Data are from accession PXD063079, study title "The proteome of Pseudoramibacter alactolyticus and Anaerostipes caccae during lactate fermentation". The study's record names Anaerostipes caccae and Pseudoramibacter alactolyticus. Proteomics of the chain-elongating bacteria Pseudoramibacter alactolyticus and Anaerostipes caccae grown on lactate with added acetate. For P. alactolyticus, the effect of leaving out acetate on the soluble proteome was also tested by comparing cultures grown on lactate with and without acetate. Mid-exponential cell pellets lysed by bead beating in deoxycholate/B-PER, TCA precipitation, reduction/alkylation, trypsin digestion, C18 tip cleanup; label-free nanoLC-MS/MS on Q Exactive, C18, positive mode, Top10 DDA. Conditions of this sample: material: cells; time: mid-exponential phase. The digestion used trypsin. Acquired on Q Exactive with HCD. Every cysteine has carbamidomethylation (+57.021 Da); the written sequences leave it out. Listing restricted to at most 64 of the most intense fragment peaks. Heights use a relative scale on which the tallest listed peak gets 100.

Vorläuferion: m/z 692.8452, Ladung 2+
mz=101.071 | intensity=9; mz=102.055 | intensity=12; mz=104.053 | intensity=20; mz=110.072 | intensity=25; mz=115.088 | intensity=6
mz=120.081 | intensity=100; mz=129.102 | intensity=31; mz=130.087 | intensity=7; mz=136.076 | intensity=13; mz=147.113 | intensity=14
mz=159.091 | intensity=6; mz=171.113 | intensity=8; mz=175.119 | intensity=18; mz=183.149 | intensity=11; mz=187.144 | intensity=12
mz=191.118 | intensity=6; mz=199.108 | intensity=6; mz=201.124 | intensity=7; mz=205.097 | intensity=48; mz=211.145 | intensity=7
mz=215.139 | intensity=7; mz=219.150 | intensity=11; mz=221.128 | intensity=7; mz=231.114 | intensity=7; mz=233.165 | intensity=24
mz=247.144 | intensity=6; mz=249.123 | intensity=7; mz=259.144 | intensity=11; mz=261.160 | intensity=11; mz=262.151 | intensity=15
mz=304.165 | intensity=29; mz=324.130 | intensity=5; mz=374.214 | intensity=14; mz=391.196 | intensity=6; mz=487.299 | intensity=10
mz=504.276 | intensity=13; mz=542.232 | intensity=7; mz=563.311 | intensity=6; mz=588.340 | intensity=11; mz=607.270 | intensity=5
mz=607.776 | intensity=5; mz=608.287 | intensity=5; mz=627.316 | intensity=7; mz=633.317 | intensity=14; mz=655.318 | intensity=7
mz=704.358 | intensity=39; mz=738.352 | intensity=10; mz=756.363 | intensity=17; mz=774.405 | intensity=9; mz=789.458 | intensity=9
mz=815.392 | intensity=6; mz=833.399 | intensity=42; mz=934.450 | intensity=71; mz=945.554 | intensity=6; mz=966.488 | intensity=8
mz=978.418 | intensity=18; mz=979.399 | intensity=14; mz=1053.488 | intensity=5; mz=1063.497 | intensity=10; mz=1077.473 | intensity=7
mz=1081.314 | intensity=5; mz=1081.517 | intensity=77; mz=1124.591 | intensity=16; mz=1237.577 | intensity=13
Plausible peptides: {"FGVFTEAELESR": 0.99}
Modifications: none | Precursor error: +6.4 ppm | Share of listed intensity explained: 54% | Bonds covered: 10 of 11 | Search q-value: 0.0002 | Observed mass: 1383.676 Da | Order not shown by the fragments: F1-G2
Fragment ions:
102.055: immonium E
120.081: immonium F
175.119: y1
205.097: b2
219.150: int(VF-CO)
221.128: int(FT-CO)
231.114: int(FT-H2O)
247.144: int(VF)
249.123: int(FT)
262.151: y2
304.165: b3
391.196: y3
504.276: y4
633.317: y5
704.358: y6
815.392: y7-H2O
833.399: y7
934.450: y8
1063.497: y9-H2O
1081.517: y9